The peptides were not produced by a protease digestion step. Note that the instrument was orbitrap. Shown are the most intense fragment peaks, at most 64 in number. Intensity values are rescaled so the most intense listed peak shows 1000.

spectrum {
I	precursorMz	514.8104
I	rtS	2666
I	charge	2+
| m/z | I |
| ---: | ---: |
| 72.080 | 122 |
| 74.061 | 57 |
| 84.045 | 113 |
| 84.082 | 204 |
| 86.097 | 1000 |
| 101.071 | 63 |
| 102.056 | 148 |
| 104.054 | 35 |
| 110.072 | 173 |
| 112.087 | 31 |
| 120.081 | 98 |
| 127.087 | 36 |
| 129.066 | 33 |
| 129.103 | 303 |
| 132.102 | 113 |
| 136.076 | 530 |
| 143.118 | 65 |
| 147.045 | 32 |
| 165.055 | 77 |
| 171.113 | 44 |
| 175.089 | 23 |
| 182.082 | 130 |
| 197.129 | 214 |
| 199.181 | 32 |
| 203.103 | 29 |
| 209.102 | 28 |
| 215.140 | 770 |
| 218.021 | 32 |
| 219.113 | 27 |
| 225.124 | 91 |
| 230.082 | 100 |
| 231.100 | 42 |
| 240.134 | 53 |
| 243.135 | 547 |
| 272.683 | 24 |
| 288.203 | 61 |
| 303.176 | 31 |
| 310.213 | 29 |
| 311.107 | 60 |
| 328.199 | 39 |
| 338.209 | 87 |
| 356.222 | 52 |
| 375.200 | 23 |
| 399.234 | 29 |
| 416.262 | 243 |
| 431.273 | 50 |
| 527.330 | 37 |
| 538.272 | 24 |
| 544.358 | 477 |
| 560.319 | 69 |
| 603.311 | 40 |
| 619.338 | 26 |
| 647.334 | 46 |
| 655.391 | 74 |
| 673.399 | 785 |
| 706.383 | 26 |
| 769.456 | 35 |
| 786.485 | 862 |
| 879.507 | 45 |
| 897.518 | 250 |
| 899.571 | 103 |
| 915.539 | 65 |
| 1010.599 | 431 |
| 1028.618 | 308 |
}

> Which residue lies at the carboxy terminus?
Leucine or isoleucine (L/I).

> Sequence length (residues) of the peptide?
It contains 8 residues.

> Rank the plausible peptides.
ELLEKQRL (prob. 99%)

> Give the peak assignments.
mz,ion
84.045,imm E-H2O
84.082,imm K-NH3
86.097,imm L/I
101.071,imm Q
102.056,a(1)
112.087,imm R-NH3
132.102,y(1)
215.140,a(2)
225.124,b(2)-H2O
243.135,b(2)
272.683,y(4)^2
288.203,y(2)
328.199,y(5)-H2O^2
338.209,b(3)-H2O
356.222,b(3)
399.234,y(3)-NH3
416.262,y(3)
527.330,y(4)-NH3
544.358,y(4)
655.391,y(5)-H2O
673.399,y(5)
769.456,y(6)-NH3
786.485,y(6)
879.507,b(7)-H2O
897.518,b(7)
899.571,y(7)
1028.618,parent

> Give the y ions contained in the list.
y1, y2, y3, y4, y5, y6 and y7.

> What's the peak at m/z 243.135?
m/z 243.135 is due to b(2), that is, the first 2 residues (EL), charge 1+.

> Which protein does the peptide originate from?
Coiled-coil domain-containing protein 93 (CCDC93, Q567U6), residues 597 to 604.